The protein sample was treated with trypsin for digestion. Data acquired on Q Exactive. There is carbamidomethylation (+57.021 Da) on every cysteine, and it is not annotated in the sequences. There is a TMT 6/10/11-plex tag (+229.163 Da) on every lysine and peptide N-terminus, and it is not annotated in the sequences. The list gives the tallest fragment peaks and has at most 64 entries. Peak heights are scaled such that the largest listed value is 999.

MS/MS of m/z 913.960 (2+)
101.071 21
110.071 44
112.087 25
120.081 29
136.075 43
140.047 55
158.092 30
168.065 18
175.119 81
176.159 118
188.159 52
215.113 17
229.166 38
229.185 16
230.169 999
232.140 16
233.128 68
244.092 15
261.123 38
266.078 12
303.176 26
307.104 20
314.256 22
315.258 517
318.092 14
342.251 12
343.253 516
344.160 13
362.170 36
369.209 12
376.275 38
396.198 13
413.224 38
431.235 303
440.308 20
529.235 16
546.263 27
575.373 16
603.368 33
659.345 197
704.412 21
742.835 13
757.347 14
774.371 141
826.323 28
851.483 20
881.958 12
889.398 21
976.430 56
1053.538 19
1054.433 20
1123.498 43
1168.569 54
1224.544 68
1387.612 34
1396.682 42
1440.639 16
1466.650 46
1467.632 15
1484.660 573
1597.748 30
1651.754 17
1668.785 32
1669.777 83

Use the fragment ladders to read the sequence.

Since the precursor at m/z 913.960 has charge 2+, its neutral mass is 1825.905 Da.

y series, C-terminal residue first, counted from water plus a proton (19.018):
y1 175.119: +156.101 = R
y2 232.140: +57.021 = G
y3 303.176: +71.036 = A
y4 431.235: +128.059 = Q
y5 546.263: +115.028 = D
y6 659.345: +113.082 = L/I
y7 774.371: +115.026 = D
y8 889.398: +115.027 = D
y9 976.430: +87.032 = S
y10 1123.498: +147.068 = F
y11 1224.544: +101.046 = T
y12 1387.612: +163.068 = Y
y13 1484.660: +97.048 = P
Spacing between the final y ion and MH+: 342.25 = L/I with the terminal +229.16

b series, reading in from the N-terminus, initial value a proton (1.007):
b1 343.253: +342.246 = L/I with the terminal +229.16
b2 440.308: +97.055 = P
b3 603.368: +163.060 = Y
b4 704.412: +101.044 = T
b5 851.483: +147.071 = F
b7 1053.538: +202.055 = a gap that could be D + S
b8 1168.569: +115.031 = D
b10 1396.682: +228.113 = a gap that could be D + L/I, or E + V, or M + P

The peptide comes out as IPYTFSDDIDQAGR, calculated mass 1825.905 Da. The masses do not tell L from I, so that choice is not read from the ladders.

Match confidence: 99%
Peaks accounted for: Q immonium 101.07 | R-NH3 immonium 112.09 | F immonium 120.08 | Y immonium 136.08 | y1-NH3 158.09 | y1 175.12 | y2-NH3 215.11 | cleaved tag 230.17 | y2 232.14 | internal-PY-CO 233.13 | internal-DQ 244.09 | internal-PY 261.12 | y3 303.18 | a1 315.26 | internal-SDD 318.09 | b1 343.25 | internal-PYT-H2O 344.16 | internal-PYT 362.17 | y4-H2O 413.22 | y4 431.24 | b2 440.31 | y5-NH3 529.24 | y5 546.26 | a3 575.37 | b3 603.37 | y6 659.35 | b4 704.41 | y13++ 742.84 | y7-NH3 757.35 | y7 774.37 | b5 851.48 | y8 889.40 | y9 976.43 | b7 1053.54 | y10 1123.50 | b8 1168.57 | y11 1224.54 | y12 1387.61 | b10 1396.68 | y13-H2O 1466.65 | y13-NH3 1467.63 | y13 1484.66